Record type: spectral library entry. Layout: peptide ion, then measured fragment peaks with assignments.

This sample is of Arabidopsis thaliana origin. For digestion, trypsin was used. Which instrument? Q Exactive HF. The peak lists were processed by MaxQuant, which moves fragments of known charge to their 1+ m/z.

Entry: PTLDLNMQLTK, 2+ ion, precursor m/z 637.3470
(110.072,242),(120.081,511),(129.102,416) y1-H2O,(130.087,166) y1-NH3,(136.076,291),(147.113,295) y1,(171.113,612) a2,(175.119,297)
(181.097,331) b2-H2O,(183.149,186),(187.144,188),(199.108,533) b2,(211.144,163),(243.109,153),(244.165,144),(248.161,182) y2
(261.157,163),(294.180,163) b3-H2O,(389.181,147),(427.218,239) b4,(505.203,255),(563.291,140),(655.426,718),(656.428,1000)
(660.343,237),(719.323,182),(734.388,177) y6,(769.525,188),(789.389,664),(847.471,189) y7,(881.508,156),(901.471,185)
(949.500,234),(962.499,446) y8,(1064.545,184),(1075.577,628) y9,(1102.509,144),(1161.602,437),(1176.632,433) y10,(1255.652,187)
Assignment confidence: 99%

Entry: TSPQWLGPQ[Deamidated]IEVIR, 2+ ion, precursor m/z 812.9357
(115.087,51),(136.076,30),(159.091,39) imm(W),(175.119,59) y1,(198.124,59) int(PQ-CO),(226.118,512) int(PQ),(230.113,95),(243.146,39)
(384.203,45),(410.180,39),(412.198,268) int(PQW),(414.197,61) b4,(497.288,45),(516.316,34) y4,(525.281,139) int(PQWL),(582.283,42)
(600.277,83) b5,(629.402,31) y5,(677.338,31),(695.349,56) b6-H2O,(713.363,54) b6,(718.408,55),(854.508,51),(855.494,264) y7
(878.433,41),(911.530,190),(912.516,1000) y8,(1024.618,82),(1025.601,489) y9,(1209.689,77),(1211.679,474) y10,(1214.649,62)
(1321.729,45) y11-H2O,(1339.738,59) y11,(1366.790,36),(1419.766,119) y12-NH3,(1436.790,451) y12,(1436.803,41),(1606.865,46),(1623.880,178)
Assignment confidence: 95%